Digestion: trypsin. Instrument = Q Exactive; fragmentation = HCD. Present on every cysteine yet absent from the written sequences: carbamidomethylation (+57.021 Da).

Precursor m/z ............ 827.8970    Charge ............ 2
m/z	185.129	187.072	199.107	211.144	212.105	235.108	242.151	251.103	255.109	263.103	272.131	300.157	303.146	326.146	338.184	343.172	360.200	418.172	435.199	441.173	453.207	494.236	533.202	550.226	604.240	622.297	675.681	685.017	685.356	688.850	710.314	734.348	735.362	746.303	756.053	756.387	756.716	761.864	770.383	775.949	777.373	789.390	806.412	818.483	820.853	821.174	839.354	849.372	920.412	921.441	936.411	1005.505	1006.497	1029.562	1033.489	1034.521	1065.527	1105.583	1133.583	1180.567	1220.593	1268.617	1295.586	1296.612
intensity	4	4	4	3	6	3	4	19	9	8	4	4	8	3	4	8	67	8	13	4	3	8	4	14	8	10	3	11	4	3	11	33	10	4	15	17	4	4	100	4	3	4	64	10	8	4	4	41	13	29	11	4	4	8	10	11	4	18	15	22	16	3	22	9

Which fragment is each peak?
185.129 internal AI; 187.072 internal DA; 235.108 internal FD-CO; 251.103 a2; 263.103 internal FD; 300.157 internal DAI; 343.172 y3-NH3; 360.200 y3; 418.172 b3-NH3; 435.199 b3; 533.202 b4-NH3; 550.226 b4; 604.240 b5-NH3; 622.297 y5; 688.850 y12^2; 734.348 b6; 761.864 y13-NH3^2; 770.383 y13^2; 789.390 y7-NH3; 806.412 y7; 849.372 b7; 920.412 b8; 921.441 y8; 1005.505 a9; 1033.489 b9; 1034.521 y9; 1180.567 b10; 1220.593 y11; 1295.586 b11

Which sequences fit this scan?
DYRDAIDALFDANR (very high)

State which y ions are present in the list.
y3, y5, y7, y8, y9, y11, y12 and y13.

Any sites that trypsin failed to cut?
1 found, after R3.